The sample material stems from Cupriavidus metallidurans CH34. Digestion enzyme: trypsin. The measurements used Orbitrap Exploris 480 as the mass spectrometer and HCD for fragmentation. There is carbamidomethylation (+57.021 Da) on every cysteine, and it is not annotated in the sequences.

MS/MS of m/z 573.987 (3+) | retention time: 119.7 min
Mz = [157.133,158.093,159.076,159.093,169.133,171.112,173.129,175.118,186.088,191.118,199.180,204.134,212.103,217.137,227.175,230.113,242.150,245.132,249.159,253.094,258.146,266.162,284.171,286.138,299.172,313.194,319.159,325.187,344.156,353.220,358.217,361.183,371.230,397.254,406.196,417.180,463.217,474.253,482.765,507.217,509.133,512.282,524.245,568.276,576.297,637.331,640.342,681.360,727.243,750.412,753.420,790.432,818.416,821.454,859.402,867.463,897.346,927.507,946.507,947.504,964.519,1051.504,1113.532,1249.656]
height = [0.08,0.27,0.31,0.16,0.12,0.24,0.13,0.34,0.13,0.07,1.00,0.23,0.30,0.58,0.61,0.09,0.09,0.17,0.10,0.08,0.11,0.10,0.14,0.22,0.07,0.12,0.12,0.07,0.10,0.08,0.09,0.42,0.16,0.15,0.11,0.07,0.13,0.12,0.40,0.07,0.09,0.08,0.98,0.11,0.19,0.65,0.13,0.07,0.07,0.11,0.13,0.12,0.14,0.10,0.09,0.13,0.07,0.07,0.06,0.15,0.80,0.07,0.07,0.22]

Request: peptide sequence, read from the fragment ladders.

The precursor sits at m/z 573.987 with charge 3+, so the neutral mass is 1718.939 Da.

y series, C-terminal end first, starting from the mass of water plus a proton (19.018):
y2 284.171: +265.153 = possibly H + K
y3 397.254: +113.083 = L/I
y4 512.282: +115.028 = D
y5 640.342: +128.060 = Q
y6 753.420: +113.078 = L/I
y7 867.463: +114.043 = N
y8 964.519: +97.056 = P
y 1249.656: +285.137 = possibly E + R, or V + W
From the end of the y ladder to the whole peptide (MH+): 470.29 = an unresolved gap

b ladder (N-terminus first), start = proton (1.007):
b2 227.175: +226.168 = maybe L/I + L/I
b3 358.217: +131.042 = M

Across the two ladders, b 358.217 to the complement of y 1249.656: 113.08 = L/I

The steps fix <226.168>ML<285.137>PNLQDL<265.153>, where a mass stands for residues that they leave open. Read L as L or I.

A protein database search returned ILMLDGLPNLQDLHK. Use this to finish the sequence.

Gap 226.168 -> IL (226.168)
Gap 285.137 -> DGL (285.132)
Gap 265.153 -> HK (265.154)
The whole peptide comes to 1718.939 Da, against 1718.939 measured.

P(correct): 0.99
Identified fragments: a2 199.18, b2 227.18, y2-H2O 266.16, y2 284.17, internal-LDG 286.14, internal-LPN 325.19, b3 358.22, y3 397.25, internal-MLDG 417.18, y8-NH3 2+ 474.25, y8 2+ 482.77, y4 512.28, internal-PNLQD 568.28, y5 640.34, internal-PNLQDL 681.36, y6 753.42, y7 867.46, y8-H2O 946.51, y8-NH3 947.50, y8 964.52, y11 1249.66